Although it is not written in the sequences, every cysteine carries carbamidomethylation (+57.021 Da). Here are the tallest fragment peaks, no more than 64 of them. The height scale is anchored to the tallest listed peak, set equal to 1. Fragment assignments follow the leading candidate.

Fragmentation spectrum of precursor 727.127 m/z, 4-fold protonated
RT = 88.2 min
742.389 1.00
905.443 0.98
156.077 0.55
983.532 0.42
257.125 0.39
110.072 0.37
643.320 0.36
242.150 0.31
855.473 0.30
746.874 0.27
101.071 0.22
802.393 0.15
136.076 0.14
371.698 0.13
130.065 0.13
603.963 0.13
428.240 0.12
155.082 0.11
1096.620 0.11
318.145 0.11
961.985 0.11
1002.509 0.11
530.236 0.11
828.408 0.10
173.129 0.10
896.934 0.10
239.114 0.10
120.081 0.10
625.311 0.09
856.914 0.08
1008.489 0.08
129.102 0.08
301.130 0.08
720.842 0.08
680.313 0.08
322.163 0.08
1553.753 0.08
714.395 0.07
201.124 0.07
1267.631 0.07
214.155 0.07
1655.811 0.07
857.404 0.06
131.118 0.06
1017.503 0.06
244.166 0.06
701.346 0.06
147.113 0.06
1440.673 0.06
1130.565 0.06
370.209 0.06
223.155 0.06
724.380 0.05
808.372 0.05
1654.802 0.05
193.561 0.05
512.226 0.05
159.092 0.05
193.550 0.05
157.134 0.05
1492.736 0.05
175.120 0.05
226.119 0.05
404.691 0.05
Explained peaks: 156.077 -> y1 +H, 257.125 -> y2 +T, 370.209 -> y3 +I, 701.346 -> y6 +TTE, 802.393 -> y7 +T, 1002.509 -> y9 +TV, 1130.565 -> y10 +Q, 1267.631 -> y11 +H, 1492.736 -> y13 +PQ, 746.874 -> y13^2, 1655.811 -> y14 +Y, 828.408 -> y14^2, 856.914 -> y15^2 +G, 905.443 -> y16^2 +P, 603.963 -> y16^3, 961.985 -> y17^2 +L, 301.130 -> b2 +HY, 530.236 -> b4 +QT, 643.320 -> b5 +L, 322.163 -> b5^2, 742.389 -> b6 +V, 371.698 -> b6^2, 855.473 -> b7 +I, 428.240 -> b7^2, 983.532 -> b8 +Q, 1096.620 -> b9 +L, 239.114 -> y2-H2O, 896.934 -> y16-NH3^2, 1017.503 -> y18-NH3^2, 512.226 -> b4-H2O, 625.311 -> b5-H2O, 724.380 -> b6-H2O, 714.395 -> a6, 155.082 -> internal PG, 173.129 -> internal TV-CO, 201.124 -> internal TV, 214.155 -> internal IQ-CO, 226.119 -> internal PQ, 242.150 -> internal IQ, 318.145 -> internal PGY, 680.313 -> internal PGYPQH, 101.071 -> Q immonium, 110.072 -> H immonium, 136.076 -> Y immonium
Ranking:
#1 HYQTLVIQLPGYPQHQTVTTTEITH	99%
Elemental formula: C131H201N35O40; Protein: Desmoplakin (DSP, P15924); Residues: 618-642; Organism: Homo sapiens; Residues whose order the peaks leave open: H1-Y2, Q3-T4, P13-Q14, T17-V18, T20-E22

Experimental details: The sample analysed here came from Homo sapiens. Recorded for this sample: material: saliva; clinical group: healthy; fraction: 3. The peptide ions were fragmented by HCD.